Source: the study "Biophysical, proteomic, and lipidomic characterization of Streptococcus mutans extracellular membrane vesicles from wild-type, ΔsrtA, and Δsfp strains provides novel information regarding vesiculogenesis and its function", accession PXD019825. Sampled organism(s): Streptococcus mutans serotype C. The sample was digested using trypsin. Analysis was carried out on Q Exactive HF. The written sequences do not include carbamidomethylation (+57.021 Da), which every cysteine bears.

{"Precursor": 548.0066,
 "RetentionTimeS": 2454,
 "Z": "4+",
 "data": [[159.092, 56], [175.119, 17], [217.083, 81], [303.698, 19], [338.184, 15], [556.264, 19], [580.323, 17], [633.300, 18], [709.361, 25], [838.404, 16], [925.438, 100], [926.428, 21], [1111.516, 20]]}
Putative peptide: YSRPEM[+15.9949]ANIWSEENKYR, high
Modifications: oxidation on M6
Precursor mass error: -1.6 ppm
Matched intensity: 96%
Source protein: Adenylosuccinate lyase (purB, P72478)
Protein's organism: Streptococcus mutans
Precursor neutral mass: 2187.997 Da
Peak identities: 175.119 -> y1, 338.184 -> y2, 580.323 -> y4, 709.361 -> y5, 838.404 -> y6, 925.438 -> y7, 1111.516 -> y8, 556.264 -> y8^2+, 633.300 -> b5, 926.428 -> b15^2+, 217.083 -> internal-SE, 159.092 -> imm. W